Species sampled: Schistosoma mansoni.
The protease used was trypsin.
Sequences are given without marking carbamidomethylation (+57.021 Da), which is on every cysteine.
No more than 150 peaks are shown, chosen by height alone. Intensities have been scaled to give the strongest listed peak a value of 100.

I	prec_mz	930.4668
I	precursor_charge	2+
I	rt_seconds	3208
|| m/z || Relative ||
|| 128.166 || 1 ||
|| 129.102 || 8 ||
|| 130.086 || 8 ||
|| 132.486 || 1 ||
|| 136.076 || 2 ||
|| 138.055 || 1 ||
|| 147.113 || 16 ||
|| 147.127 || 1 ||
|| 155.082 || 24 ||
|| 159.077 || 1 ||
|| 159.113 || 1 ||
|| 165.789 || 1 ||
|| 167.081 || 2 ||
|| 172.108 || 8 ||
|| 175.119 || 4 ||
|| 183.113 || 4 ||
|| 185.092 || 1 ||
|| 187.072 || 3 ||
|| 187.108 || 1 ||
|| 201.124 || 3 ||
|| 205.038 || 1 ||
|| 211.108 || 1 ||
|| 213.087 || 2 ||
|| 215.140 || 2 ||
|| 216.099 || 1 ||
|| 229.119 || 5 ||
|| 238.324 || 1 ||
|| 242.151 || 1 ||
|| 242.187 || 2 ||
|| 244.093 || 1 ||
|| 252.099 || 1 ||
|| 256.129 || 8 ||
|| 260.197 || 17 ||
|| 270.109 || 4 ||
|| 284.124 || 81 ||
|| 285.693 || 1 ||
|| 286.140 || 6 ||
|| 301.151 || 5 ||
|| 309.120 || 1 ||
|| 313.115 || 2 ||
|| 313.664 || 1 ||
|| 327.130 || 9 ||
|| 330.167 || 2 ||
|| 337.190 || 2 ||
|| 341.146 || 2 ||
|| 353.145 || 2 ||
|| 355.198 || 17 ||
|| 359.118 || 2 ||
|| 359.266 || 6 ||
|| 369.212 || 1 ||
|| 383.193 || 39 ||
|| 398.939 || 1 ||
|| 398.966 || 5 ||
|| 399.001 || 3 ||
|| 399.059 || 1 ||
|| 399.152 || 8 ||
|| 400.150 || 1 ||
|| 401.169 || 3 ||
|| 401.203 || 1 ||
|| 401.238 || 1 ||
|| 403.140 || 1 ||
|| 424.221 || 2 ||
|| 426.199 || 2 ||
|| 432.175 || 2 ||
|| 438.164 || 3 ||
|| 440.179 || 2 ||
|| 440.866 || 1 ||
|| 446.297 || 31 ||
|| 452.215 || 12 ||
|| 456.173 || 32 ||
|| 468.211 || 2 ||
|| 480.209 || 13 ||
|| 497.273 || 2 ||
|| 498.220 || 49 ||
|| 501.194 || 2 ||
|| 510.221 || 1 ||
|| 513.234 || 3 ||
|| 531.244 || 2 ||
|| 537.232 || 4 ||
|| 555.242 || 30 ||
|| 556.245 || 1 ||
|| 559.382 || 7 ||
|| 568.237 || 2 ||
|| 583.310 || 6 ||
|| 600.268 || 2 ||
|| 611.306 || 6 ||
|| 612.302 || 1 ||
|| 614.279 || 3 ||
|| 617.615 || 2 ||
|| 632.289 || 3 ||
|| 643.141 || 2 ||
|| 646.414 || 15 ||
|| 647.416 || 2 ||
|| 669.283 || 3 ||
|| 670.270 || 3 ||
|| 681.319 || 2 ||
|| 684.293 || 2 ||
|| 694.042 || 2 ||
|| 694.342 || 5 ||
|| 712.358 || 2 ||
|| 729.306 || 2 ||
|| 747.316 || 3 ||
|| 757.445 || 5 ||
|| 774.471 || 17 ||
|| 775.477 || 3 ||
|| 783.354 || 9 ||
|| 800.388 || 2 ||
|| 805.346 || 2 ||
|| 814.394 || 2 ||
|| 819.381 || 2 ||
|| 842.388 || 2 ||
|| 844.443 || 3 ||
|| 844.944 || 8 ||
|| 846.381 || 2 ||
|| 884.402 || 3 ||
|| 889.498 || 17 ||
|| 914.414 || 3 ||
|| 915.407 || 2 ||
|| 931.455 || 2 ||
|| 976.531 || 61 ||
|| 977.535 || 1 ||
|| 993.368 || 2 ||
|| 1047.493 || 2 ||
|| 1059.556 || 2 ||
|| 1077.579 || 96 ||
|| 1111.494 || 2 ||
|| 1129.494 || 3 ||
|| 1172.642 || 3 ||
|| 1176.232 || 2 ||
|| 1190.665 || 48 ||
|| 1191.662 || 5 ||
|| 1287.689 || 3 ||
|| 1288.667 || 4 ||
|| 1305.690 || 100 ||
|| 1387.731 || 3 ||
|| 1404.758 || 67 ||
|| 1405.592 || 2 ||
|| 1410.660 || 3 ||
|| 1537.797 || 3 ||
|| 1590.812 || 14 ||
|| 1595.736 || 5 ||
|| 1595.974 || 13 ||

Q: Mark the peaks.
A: y1 +K (147.113), y2 +I (260.197), y3 +V (359.266), y4 +S (446.297), y5 +I (559.382), y6 +S (646.414), y7 +Q (774.471), y8 +D (889.498), y9 +S (976.531), y10 +T (1077.579), y11 +L (1190.665), y12 +D (1305.690), y13 +V (1404.758), y15 +GE (1590.812), y16^2+ +P (844.443), b3 +GDP (270.109), b4 +G (327.130), b5 +E (456.173), b6 +V (555.242), b7 +D (670.270), b8 +L (783.354), b9 +T (884.402), y1-H2O (129.102), y1-NH3 (130.086), y2-H2O (242.187), y7-NH3 (757.445), y12-H2O (1287.689), y12-NH3 (1288.667), y13-NH3 (1387.731), b3-H2O (252.099), b4-H2O (309.120), b5-H2O (438.164), b6-H2O (537.232), internal PG (155.082), internal GE-CO (159.077), internal SV-CO (159.113), internal SI-H2O (183.113), internal DP-CO (185.092), internal GE (187.072), internal SV (187.108), internal SI (201.124), internal EV-H2O (211.108), internal DP (213.087), internal LT (215.140), internal QS (216.099), internal EV (229.119), internal DQ (244.093), internal PGE (284.124), internal GEV (286.140), internal DLT (330.167), internal PGEV (383.193), internal DPGE (399.152), internal GEVD (401.169), internal TSDQ (432.175), internal PGEVD (498.220), internal PGEVDL (611.306), b6 13C (556.245), y6 13C (647.416), y7 13C (775.477), y9 13C (977.535), y11 13C (1191.662)

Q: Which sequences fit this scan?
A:
1. GDPGEVDLTSDQSISVIK: 99%

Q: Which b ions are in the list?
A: b3, b4, b5, b6, b7, b8 and b9.

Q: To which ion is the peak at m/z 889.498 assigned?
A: m/z 889.498 corresponds to y8, i.e. the last 8 residues (DQSISVIK), charge 1+.